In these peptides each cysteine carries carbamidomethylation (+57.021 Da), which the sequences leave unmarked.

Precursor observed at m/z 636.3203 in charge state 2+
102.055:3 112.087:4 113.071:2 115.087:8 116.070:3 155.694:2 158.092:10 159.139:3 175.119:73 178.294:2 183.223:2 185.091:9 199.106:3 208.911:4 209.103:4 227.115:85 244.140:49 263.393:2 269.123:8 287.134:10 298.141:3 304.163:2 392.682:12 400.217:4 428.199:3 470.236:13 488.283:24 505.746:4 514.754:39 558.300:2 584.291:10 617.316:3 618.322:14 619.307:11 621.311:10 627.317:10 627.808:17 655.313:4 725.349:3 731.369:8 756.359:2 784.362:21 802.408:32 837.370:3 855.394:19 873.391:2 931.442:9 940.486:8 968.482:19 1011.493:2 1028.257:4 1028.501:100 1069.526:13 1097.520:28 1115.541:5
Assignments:
m/z 175.119: y(1)
m/z 304.163: y(2)
m/z 1028.501: y(9)
m/z 514.754: y(9)++
m/z 1115.541: y(10)
m/z 244.140: b(2)
m/z 855.394: b(8)
m/z 428.199: b(8)++
m/z 968.482: b(9)
m/z 1097.520: b(10)
m/z 158.092: y(1)-NH3
m/z 287.134: y(2)-NH3
m/z 400.217: y(3)-NH3
m/z 505.746: y(9)-H2O++
m/z 227.115: b(2)-NH3
m/z 837.370: b(8)-H2O
m/z 940.486: a(9)
m/z 1069.526: a(10)
m/z 627.317: p-H2O++
m/z 627.808: p-NH3++
m/z 102.055: E immonium
m/z 112.087: R-NH3 immonium
Assignment: RSSGSGWHLER (moderate)
Observed mass: 1270.626 Da

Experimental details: The sample material stems from Homo sapiens. Experimental condition: run type: fraction series; material: kidney cortex biopsy, pooled; fraction: gel slice 18. Proteolysis was carried out with trypsin. Acquisition instrument: Q Exactive HF.